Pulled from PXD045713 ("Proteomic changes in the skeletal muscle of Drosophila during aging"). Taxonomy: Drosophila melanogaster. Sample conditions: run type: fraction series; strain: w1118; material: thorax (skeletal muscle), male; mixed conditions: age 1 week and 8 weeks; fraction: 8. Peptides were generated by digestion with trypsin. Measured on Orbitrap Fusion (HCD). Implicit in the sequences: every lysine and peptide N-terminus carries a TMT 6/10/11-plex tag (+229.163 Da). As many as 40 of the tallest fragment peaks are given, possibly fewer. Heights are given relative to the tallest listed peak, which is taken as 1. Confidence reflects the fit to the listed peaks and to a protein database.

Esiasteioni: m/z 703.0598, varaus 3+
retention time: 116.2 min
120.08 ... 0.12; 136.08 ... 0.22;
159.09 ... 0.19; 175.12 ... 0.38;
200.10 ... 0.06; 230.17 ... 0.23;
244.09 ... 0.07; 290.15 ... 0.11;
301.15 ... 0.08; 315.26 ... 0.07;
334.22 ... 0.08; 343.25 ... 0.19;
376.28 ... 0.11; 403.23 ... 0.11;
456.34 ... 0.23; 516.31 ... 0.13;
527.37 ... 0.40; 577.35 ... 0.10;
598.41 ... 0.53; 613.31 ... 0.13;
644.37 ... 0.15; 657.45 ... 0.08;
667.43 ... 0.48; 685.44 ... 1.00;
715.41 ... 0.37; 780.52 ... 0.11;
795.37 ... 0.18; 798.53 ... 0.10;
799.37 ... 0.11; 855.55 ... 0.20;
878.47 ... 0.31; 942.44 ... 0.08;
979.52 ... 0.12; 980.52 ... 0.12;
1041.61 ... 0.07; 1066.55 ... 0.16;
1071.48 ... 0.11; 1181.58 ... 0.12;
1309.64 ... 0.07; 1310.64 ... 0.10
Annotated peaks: y1+ +R = 175.12 | y2+ +D = 290.15 | y3+ +L = 403.23 | y4+ +L = 516.31 | y5+ +Q = 644.37 | y6+ +A = 715.41 | y7+ +Y = 878.47 | y8+ +T = 979.52 | y9+ +S = 1066.55 | y10+ +D = 1181.58 | y12+ +GA = 1309.64 | b1+ +L = 343.25 | b2+ +L = 456.34 | b3+ +A = 527.37 | b4+ +A = 598.41 | b5+ +S = 685.44 | b6+ +I = 798.53 | b7+ +G = 855.55 | b9+ +AD = 1041.61 | b5-H2O+ = 667.43 | b6-H2O+ = 780.52 | a1+ = 315.26 | a5+ = 657.45 | int(AQ) = 200.10 | int(GAD) = 244.09 | immonium Y = 136.08 | tag ion = 230.17 | y8+ 13C = 980.52 | y12+ 13C = 1310.64
First choice: LLAASIGADSTYAQLLDR (very high, 99%)
Precursor error: +2.5 ppm
Explained intensity: 83%
Cleavages seen: 17 of 17
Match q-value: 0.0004
Measured neutral mass: 2106.158 Da